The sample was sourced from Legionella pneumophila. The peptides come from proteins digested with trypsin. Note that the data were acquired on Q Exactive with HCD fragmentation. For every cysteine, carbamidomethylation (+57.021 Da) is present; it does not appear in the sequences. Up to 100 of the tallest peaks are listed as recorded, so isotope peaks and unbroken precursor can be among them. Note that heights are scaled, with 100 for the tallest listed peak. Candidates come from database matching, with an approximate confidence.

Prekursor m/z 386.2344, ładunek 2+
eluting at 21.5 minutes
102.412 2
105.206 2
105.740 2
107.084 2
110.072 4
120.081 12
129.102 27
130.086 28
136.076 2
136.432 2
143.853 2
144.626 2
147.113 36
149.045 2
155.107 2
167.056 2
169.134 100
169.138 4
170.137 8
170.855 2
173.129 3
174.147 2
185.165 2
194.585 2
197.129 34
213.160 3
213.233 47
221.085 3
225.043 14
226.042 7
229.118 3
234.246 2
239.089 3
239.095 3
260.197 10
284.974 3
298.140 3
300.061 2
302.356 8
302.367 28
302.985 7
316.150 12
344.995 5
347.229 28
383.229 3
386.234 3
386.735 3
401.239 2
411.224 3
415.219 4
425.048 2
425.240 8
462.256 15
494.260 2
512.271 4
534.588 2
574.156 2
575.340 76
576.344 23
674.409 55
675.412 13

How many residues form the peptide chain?
7 amino acid residues.

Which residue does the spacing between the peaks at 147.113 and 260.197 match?
The interval measures 113.084 and matches leucine or isoleucine (L/I), residue mass 113.084.

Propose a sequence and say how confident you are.
PVLDSLK 99%

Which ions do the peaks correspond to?
| m/z | ion |
|---|---|
| 129.102 | y1-H2O+ |
| 130.086 | y1-NH3+ |
| 147.113 | y1+ |
| 169.134 | a2+ |
| 170.137 | a2+ iso1 |
| 185.165 | int(VL-CO) |
| 197.129 | b2+ |
| 213.160 | int(VL) |
| 229.118 | int(LD) |
| 260.197 | y2+ |
| 298.140 | int(LDS-H2O) |
| 316.150 | int(LDS) |
| 347.229 | y3+ |
| 386.234 | precursor++ |
| 415.219 | int(VLDS) |
| 425.240 | b4+ |
| 462.256 | y4+ |
| 494.260 | b5-H2O+ |
| 512.271 | b5+ |
| 575.340 | y5+ |
| 576.344 | y5+ iso1 |
| 674.409 | y6+ |
| 675.412 | y6+ iso1 |

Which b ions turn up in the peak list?
b2, b4 and b5.